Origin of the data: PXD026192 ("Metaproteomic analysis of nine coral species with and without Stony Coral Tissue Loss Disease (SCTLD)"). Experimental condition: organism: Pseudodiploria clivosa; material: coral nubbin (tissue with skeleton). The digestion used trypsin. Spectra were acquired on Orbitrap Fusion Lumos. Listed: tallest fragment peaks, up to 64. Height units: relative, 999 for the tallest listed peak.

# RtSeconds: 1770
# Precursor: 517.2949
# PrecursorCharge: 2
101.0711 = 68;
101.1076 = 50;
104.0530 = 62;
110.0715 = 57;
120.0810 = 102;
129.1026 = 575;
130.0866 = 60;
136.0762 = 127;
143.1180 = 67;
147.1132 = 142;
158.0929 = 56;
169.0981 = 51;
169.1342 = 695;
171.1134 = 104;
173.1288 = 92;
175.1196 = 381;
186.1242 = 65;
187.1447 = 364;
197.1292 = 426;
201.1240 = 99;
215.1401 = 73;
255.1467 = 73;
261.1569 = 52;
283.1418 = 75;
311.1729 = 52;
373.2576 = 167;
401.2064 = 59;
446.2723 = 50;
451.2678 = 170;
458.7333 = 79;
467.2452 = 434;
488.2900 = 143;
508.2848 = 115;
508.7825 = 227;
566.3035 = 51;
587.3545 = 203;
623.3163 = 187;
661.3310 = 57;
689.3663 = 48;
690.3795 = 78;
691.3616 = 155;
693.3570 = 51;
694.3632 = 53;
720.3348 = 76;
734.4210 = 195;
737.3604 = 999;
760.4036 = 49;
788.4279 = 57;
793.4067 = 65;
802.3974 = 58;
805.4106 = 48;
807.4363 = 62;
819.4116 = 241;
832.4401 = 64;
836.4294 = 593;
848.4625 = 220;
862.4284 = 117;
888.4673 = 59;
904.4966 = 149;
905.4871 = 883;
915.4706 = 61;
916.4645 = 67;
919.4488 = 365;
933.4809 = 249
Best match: KGNFVN[Deamidated]VVR
Probability correct: 99%
Runners-up: none
PTMs: deamidation on N6; Intensity explained: 28%; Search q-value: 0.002; Neutral mass: 1032.575 Da
Identified fragments:
  101.11 a1
  120.08 F immonium
  158.09 y1-17
  169.10 b2-17
  175.12 y1
  186.12 b2
  283.14 b3-17
  373.26 y3
  488.29 y4
  508.28 parent-18^2
  508.78 parent-17^2
  587.35 y5
  661.33 b6
  734.42 y6
  760.40 b7
  848.46 y7
  888.47 y8-17
  905.49 y8